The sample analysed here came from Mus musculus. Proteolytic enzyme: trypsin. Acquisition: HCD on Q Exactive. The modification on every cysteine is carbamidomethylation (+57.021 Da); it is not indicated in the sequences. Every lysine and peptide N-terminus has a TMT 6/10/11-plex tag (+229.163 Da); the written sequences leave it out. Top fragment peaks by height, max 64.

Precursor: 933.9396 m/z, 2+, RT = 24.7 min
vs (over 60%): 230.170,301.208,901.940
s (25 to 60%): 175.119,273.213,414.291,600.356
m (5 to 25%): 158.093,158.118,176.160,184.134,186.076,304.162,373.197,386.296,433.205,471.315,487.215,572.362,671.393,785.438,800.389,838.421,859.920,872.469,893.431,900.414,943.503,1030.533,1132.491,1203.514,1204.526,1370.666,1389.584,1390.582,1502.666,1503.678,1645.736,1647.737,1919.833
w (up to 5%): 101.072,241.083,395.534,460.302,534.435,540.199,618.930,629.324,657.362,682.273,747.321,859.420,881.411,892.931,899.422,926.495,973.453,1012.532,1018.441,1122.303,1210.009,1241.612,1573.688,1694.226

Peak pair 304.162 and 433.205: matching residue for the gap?
Gap of 129.043 observed, consistent with residue mass 129.043 for glutamate (E).

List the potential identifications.
ALGEANSASM[Oxidation]QEEER
Match probability: 99%

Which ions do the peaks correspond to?
101.072 -> Imm-Q, 158.093 -> y1-NH3, 175.119 -> y1, 230.170 -> intact tag, 273.213 -> a1, 301.208 -> b1, 304.162 -> y2, 386.296 -> a2, 414.291 -> b2, 433.205 -> y3, 471.315 -> b3, 572.362 -> a4, 600.356 -> b4, 671.393 -> b5, 785.438 -> b6, 872.469 -> b7, 901.940 -> precursor-CH4SO²⁺, 943.503 -> b8, 1012.532 -> b9-H2O, 1018.441 -> y9-CH4SO, 1030.533 -> b9, 1132.491 -> y10-CH4SO, 1389.584 -> y13-CH4SO, 1390.582 -> y13-CH4SO 13C, 1502.666 -> y14-CH4SO, 1503.678 -> y14-CH4SO 13C

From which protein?
Serine/threonine-protein kinase Nek3 (Nek3, Q9R0A5), residues 298 to 312.

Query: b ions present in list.
b1, b2, b3, b4, b5, b6, b7, b8 and b9.